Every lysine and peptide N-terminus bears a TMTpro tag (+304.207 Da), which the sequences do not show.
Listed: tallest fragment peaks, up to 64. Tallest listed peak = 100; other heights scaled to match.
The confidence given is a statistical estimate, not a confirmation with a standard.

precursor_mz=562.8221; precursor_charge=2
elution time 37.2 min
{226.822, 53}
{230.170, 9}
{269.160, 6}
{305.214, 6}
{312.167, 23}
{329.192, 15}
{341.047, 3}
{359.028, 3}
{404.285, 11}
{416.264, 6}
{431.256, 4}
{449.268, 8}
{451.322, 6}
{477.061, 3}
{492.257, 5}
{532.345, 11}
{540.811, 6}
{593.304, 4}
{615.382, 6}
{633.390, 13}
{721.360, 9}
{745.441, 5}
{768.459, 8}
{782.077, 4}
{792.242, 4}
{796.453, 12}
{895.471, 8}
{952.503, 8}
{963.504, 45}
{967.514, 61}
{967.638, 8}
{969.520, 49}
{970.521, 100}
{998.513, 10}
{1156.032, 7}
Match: VQTYPGR
Probability: 98%
Modifications: only the fixed ones; Formula: C44[13C]7H82N12[15N]2O14; Calculated monoisotopic mass: 1123.6310 Da; Precursor error: -1.2 ppm; Backbone bonds with an ion: 4 of 6; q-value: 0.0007; Neutral mass: 1123.630 Da
Peak identities: y3 329.192, y4 492.257, y5 593.304, y6 721.360, b1 404.285, b2 532.345, b3 633.390, b4 796.453, y3-NH3 312.167, b3-H2O 615.382, a4 768.459, whole tag 305.214

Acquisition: Proteins were proteolysed with trypsin. Instrument | Orbitrap Fusion Lumos.